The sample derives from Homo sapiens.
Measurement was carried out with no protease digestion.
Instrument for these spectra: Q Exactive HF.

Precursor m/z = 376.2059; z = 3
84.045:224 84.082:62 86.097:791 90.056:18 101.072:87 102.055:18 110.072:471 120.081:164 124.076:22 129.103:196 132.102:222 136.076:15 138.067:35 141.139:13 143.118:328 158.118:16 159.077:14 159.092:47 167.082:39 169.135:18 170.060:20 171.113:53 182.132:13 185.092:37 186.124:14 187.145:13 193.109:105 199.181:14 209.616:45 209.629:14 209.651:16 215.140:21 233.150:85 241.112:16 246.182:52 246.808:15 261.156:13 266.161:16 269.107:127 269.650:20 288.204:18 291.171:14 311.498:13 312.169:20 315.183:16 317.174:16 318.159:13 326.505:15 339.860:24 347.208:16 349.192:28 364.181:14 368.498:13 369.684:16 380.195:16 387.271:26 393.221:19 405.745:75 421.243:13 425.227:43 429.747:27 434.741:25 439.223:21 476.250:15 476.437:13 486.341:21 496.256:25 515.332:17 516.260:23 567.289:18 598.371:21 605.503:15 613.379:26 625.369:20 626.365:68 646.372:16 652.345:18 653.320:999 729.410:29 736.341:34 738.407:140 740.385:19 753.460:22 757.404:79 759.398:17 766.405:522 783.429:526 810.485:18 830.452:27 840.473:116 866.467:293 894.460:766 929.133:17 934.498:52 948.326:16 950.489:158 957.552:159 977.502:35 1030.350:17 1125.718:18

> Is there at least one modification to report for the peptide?
None.

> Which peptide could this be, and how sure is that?
HMIRDIQTL, probability 99%

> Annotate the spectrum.
132.102  y1
233.150  y2
269.107  b2
269.650  b4++
653.320  b5
766.405  b6
894.460  b7
215.140  y2-H2O
421.243  y7-NH3++
364.181  b3-H2O
318.159  b5-H2O++
439.223  b7-NH3++
977.502  b8-H2O
241.112  a2
738.407  a6
866.467  a7
516.260  internal MIRD
84.045  imm Q-NH3
86.097  imm L/I
101.072  imm Q
110.072  imm H

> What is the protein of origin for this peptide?
Large proline-rich protein BAG6 (BAG6, P46379), residues 171 to 179.

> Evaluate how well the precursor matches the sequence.
Computed m/z 376.2061, giving -0.5 ppm error.

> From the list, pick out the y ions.
y1 and y2.

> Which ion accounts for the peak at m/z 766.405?
m/z 766.405 represents b6, namely the first 6 residues (HMIRDI), charge 1+.